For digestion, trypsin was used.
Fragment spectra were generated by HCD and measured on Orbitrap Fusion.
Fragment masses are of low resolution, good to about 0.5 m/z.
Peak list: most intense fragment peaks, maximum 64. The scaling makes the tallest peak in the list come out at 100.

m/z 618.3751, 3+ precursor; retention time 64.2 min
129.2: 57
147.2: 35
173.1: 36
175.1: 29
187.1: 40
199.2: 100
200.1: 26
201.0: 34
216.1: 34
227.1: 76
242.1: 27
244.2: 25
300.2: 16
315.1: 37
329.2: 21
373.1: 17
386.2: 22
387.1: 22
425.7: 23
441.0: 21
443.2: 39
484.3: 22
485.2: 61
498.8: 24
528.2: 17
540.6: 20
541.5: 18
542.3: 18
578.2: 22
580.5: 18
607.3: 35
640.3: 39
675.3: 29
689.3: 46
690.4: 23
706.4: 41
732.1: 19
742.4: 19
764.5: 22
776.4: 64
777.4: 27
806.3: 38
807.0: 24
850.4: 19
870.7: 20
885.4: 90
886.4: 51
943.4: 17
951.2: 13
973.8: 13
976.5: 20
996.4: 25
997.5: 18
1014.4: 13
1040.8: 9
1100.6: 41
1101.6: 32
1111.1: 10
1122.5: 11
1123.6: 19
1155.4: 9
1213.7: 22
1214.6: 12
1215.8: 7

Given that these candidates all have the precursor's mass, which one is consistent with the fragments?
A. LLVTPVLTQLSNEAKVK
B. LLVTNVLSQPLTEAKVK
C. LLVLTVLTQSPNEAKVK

B
The matched b and y ions number 4 for A, 12 for B and 7 for C.

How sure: 0.99
Annotation:
- 147.2: y1
- 199.2: a2
- 227.1: b2
- 443.2: y8++
- 485.2: b9++
- 607.3: y11++
- 640.3: b6 or b12++
- 675.3: y6
- 764.5: y14++
- 870.7: y16++
- 885.4: y8
- 886.4: y8 iso1
- 1100.6: y10
- 1101.6: y10 iso1
- 1213.7: y11
- 1214.6: y11 iso1